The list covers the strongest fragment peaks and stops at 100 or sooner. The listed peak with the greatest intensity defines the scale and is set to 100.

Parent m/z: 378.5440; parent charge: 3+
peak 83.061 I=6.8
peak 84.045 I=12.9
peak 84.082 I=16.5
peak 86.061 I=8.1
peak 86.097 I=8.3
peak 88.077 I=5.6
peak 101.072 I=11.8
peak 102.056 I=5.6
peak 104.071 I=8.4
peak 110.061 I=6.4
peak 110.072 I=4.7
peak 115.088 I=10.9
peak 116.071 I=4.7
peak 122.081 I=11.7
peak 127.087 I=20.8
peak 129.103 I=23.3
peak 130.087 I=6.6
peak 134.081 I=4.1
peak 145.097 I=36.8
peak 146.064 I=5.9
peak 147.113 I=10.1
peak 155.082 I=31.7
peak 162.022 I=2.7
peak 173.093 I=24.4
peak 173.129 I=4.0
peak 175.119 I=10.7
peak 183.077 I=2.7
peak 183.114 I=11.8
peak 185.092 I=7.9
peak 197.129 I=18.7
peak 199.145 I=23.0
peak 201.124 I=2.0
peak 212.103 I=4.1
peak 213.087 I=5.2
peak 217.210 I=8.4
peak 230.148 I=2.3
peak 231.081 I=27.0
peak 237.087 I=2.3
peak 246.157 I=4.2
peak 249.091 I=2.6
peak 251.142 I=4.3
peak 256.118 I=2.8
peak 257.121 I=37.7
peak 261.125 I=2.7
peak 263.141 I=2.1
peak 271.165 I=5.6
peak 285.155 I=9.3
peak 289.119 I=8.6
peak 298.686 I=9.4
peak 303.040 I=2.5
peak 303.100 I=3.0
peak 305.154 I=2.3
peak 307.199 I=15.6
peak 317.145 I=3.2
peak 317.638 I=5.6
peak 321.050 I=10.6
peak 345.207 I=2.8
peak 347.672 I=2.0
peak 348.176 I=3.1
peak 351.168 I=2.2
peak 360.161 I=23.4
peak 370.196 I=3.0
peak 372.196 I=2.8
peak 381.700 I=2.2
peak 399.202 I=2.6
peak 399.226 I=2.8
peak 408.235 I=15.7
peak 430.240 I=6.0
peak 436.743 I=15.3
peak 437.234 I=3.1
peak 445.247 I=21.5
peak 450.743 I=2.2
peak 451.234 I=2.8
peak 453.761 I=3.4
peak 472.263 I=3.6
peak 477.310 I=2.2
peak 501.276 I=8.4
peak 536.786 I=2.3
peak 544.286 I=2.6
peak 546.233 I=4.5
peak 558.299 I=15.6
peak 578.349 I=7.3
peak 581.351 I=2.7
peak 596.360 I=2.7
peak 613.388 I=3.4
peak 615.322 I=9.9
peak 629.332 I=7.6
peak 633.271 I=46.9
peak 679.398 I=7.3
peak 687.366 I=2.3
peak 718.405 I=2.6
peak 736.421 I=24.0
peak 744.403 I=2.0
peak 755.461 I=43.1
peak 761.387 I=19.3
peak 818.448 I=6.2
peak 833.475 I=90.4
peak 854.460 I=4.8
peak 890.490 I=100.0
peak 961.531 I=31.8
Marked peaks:
- 147.113: y1
- 477.310: y4
- 578.349: y5
- 679.398: y6
- 736.421: y7
- 833.475: y8
- 890.490: y9
- 961.531: y10
- 173.093: b2
- 129.103: y1-H2O
- 130.087: y1-NH3
- 230.148: y2-H2O
- 116.071: y2-NH3^2
- 718.405: y7-H2O
- 408.235: y8-H2O^2
- 436.743: y9-H2O^2
- 437.234: y9-NH3^2
- 472.263: y10-H2O^2
- 155.082: b2-H2O
- 145.097: a2
- 212.103: internal GPG
- 84.082: imm K-NH3
Ranked matches:
* ATAGPGTTKTTK (confidence 99%)
Mods: none
Formula: C47H84N14O18
Calculated monoisotopic mass: 1132.6088 Da
Intensity explained: 41%
Bond coverage: 8 of 11
Organism: Homo sapiens
Residues the ladder does not order: A1-T2, K9-T11

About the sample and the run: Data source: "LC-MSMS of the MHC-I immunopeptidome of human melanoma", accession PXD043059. Biological source: Homo sapiens. Recorded for this sample: extract: MHC class I immunoprecipitated peptides. Proteolytic digestion was not part of the sample preparation. Note that the instrument was orbitrap.